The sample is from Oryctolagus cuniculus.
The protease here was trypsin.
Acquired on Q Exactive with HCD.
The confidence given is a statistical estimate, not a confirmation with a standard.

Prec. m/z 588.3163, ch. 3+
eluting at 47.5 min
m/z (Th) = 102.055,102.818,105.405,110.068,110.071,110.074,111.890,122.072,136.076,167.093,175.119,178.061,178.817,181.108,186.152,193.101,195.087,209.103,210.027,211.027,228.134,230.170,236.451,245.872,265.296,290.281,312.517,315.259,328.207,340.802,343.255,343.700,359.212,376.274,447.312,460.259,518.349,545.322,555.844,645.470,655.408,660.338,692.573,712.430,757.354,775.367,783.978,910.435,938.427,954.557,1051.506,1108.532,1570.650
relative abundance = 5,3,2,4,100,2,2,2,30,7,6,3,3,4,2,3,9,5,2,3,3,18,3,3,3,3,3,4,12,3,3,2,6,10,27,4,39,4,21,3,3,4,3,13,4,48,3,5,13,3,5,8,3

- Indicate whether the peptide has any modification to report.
  Reportable modification: yes; a TMT 6/10/11-plex tag on the N-terminus, deamidation on N5 and a TMT 6/10/11-plex tag on K12.

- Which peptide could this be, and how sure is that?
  {"[TMT6plex]-ETAEN[Deamidated]YLGHAAK[TMT6plex]": "99%"}

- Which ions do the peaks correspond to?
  {"102.055": "imm E", "110.071": "imm H", "136.076": "imm Y", "167.093": "int. GH-CO", "181.108": "int. HA-CO", "195.087": "int. GH", "209.103": "int. HA", "230.170": "intact tag", "328.207": "y4++", "359.212": "b1", "376.274": "y1", "447.312": "y2", "460.259": "b2", "518.349": "y3", "655.408": "y4", "660.338": "b4", "712.430": "y5", "757.354": "b5-H2O", "775.367": "b5", "910.435": "a6", "938.427": "b6", "1051.506": "b7", "1108.532": "b8"}